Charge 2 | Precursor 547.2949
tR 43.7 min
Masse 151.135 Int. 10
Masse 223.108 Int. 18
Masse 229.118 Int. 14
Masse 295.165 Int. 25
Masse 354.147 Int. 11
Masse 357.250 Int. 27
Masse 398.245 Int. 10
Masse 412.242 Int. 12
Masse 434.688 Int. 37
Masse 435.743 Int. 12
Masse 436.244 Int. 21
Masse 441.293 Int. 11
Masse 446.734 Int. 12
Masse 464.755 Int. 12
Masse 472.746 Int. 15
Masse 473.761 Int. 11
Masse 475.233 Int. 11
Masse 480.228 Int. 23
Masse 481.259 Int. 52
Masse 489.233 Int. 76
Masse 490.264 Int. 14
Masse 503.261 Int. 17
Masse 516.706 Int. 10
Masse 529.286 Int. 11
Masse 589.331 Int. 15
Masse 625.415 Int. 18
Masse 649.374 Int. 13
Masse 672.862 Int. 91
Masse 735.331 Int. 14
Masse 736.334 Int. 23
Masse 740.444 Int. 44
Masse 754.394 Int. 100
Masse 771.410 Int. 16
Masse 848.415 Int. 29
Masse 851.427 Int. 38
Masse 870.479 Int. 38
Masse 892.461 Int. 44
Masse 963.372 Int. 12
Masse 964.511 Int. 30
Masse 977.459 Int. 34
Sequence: GRVKIADMGF (probable)
PTMs: none; Chemical formula: C48H80N14O13S; Backbone bonds with an ion: 5 of 9; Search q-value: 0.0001; Neutral mass: 1092.575 Da
Peak identities: 223.108 (y2), 354.147 (y3), 441.293 (b4), 625.415 (b6), 740.444 (b7), 436.244 (b8(2+)), 464.755 (b9(2+))

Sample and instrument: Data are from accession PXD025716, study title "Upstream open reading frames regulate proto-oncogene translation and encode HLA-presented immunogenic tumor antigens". The sample is from Homo sapiens. Conditions of this sample: material: CD34-enriched hematopoietic progenitor cells from mobilized blood; clinical group: benign (no hematological malignancy); extract: HLA class I peptides (W6/32 immunoaffinity); method: nano-LC-MS/MS, Orbitrap Fusion Lumos, CID, positive. Digestion: none; peptides measured without protease treatment. Dissociation method: CID.